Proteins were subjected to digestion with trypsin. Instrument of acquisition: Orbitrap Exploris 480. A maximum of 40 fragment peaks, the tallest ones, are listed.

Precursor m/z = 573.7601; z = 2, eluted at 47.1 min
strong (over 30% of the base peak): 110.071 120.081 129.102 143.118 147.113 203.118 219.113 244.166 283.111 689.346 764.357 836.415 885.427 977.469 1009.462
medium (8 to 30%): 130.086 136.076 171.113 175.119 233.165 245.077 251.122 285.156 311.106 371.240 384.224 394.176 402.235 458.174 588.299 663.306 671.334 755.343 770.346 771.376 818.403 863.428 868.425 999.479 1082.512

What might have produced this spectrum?
M[Oxidation]YFTADGTPK 99%

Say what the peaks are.
147.113 is y1 | 244.166 is y2 | 402.235 is y4 | 588.299 is y6 | 689.346 is y7 | 836.415 is y8 | 999.479 is y9 | 311.106 is b2 | 458.174 is b3 | 129.102 is y1-H2O | 130.086 is y1-NH3 | 384.224 is y4-H2O | 671.334 is y7-H2O | 818.403 is y8-H2O | 394.176 is b3-CH4SO | 283.111 is a2 | 120.081 is immonium F | 136.076 is immonium Y

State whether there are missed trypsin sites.
Zero.

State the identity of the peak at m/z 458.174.
m/z 458.174 is due to b3, that is, the first 3 residues (MYF), charge 1+.

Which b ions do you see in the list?
b2 and b3.

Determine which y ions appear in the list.
y1, y2, y4, y6, y7, y8 and y9.